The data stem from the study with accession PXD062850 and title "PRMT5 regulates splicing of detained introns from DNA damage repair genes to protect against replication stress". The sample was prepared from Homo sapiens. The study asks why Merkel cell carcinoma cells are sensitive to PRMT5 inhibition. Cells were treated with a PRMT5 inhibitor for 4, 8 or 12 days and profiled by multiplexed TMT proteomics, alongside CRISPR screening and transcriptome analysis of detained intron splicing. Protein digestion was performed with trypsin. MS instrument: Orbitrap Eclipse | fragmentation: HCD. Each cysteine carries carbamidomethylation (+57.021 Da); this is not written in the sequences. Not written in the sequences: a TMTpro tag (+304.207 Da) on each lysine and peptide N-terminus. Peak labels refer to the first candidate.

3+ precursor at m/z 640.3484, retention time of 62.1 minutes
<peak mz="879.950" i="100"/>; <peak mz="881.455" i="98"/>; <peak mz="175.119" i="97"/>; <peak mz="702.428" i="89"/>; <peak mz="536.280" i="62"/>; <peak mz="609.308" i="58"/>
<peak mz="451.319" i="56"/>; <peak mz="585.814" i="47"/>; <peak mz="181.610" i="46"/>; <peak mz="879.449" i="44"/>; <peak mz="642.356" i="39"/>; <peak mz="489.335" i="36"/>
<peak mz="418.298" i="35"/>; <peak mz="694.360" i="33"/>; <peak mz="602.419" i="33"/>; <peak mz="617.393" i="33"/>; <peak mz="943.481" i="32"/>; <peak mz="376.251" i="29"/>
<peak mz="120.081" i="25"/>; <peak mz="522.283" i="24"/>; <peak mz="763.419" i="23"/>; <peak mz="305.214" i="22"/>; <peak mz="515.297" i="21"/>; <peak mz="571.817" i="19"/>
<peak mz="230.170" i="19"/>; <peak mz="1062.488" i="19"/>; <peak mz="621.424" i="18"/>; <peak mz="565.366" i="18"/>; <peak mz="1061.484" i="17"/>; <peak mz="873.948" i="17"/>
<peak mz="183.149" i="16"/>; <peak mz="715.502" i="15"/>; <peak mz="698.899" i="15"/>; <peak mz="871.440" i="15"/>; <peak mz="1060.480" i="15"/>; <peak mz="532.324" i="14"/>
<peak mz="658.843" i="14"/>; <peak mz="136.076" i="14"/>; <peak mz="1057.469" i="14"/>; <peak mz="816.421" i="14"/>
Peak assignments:
120.08	immonium F
175.12	y(1)
305.21	intact tag
418.30	b(1)
515.30	y(4)-NH3
532.32	y(4)
565.37	b(2)
702.43	y(6)
Sequences that fit:
1) IFVNSNTDVAPFLR with a sodium ion in place of a proton (+21.982 Da) (unlocalised)	0.40
2) none of these	0.60